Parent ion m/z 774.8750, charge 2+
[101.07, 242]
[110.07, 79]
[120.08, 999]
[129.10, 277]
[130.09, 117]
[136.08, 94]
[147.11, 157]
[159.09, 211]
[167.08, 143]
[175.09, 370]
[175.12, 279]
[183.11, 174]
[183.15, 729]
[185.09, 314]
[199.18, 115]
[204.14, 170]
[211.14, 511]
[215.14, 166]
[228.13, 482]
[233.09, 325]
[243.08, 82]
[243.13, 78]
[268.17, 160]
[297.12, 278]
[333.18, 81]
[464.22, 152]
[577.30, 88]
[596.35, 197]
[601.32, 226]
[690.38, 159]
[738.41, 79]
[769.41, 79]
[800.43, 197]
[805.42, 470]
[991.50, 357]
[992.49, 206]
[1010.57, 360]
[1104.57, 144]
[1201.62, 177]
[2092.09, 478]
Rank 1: EMSPLWDLLMEGK (99%)
PTMs: none
Monoisotopic mass: 1547.7364 Da
Precursor error: -0.6 ppm
Explained intensity: 32%
Cleavages seen: 10 of 12
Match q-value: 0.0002
Protein's organism: Trypanosoma brucei
Marked peaks:
[101.07, 242] "unknown"
[110.07, 79] "unknown"
[120.08, 999] "unknown"
[129.10, 277] "y1-H2O"
[130.09, 117] "y1-NH3"
[136.08, 94] "unknown"
[147.11, 157] "y1"
[159.09, 211] "immonium W"
[167.08, 143] "unknown"
[175.09, 370] "unknown"
[175.12, 279] "unknown"
[183.11, 174] "unknown"
[183.15, 729] "unknown"
[185.09, 314] "unknown"
[199.18, 115] "unknown"
[204.14, 170] "y2"
[211.14, 511] "unknown"
[215.14, 166] "unknown"
[228.13, 482] "unknown"
[233.09, 325] "a2"
[243.08, 82] "b2-H2O"
[243.13, 78] "unknown"
[268.17, 160] "unknown"
[297.12, 278] "unknown"
[333.18, 81] "y3"
[464.22, 152] "y4"
[577.30, 88] "y5"
[596.35, 197] "unknown"
[601.32, 226] "y10^2"
[690.38, 159] "y6"
[738.41, 79] "unknown"
[769.41, 79] "unknown"
[800.43, 197] "unknown"
[805.42, 470] "y7"
[991.50, 357] "y8"
[992.49, 206] "unknown"
[1010.57, 360] "unknown"
[1104.57, 144] "y9"
[1201.62, 177] "y10"
[2092.09, 478] "unknown"

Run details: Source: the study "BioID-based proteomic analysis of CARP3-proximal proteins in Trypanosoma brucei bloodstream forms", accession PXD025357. The sample under study is from Trypanosoma brucei. Experimental condition: material: cells; time: bloodstream form. Digestion of the proteins employed trypsin. What were the spectra measured on? Q Exactive. Charge deconvolution was applied to those fragments whose charge was readable.